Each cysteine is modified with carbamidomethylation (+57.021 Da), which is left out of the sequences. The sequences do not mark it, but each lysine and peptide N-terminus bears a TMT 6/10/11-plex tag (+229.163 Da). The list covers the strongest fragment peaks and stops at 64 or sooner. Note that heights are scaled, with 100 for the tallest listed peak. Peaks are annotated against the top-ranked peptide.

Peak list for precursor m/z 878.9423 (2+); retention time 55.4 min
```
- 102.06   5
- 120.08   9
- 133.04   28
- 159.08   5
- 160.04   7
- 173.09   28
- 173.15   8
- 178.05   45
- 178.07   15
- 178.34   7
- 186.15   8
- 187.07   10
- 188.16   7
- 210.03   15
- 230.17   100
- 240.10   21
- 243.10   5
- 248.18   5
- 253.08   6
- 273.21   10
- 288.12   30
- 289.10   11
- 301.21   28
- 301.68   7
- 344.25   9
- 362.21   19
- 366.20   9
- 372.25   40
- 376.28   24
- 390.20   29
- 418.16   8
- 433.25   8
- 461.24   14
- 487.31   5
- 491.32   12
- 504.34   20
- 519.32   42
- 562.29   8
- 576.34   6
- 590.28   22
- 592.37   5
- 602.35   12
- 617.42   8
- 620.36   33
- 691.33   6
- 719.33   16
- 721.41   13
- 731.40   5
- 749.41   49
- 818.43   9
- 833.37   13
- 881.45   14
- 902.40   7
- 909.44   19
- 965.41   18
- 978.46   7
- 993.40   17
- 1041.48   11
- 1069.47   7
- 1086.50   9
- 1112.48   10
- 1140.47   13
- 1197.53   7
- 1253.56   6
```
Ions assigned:
  376.28 y1 +K
  504.34 y2 +Q
  617.42 y3 +I
  390.20 b1 +C
  461.24 b2 +A
  590.28 b3 +E
  719.33 b4 +E
  833.37 b5 +N
  993.40 b6 +C
  1140.47 b7 +F
  1253.56 b8 +I
  487.31 y2-NH3
  362.21 a1
  433.25 a2
  562.29 a3
  691.33 a4
  965.41 a6
  1112.48 a7
  102.06 imm(E)
  120.08 imm(F)
  133.04 imm(C(cam))
  230.17 cleaved tag
Peptide: CAEENCFIQK
P(correct): 0.99
Alternative assignments: none
Modified residues: only the fixed ones
Chemical formula: C69[13C]8H123N17[15N]2O23S2
Precursor mass error: +0.6 ppm
Matched intensity: 39%
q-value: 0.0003
Protein's organism: Homo sapiens

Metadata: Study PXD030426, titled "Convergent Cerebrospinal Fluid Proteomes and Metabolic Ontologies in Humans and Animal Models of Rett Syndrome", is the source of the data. Organisms in this study: Homo sapiens and Rattus norvegicus. Peptides were generated by digestion with trypsin. Tandem mass spectra were obtained on Orbitrap Fusion Lumos by means of HCD fragmentation.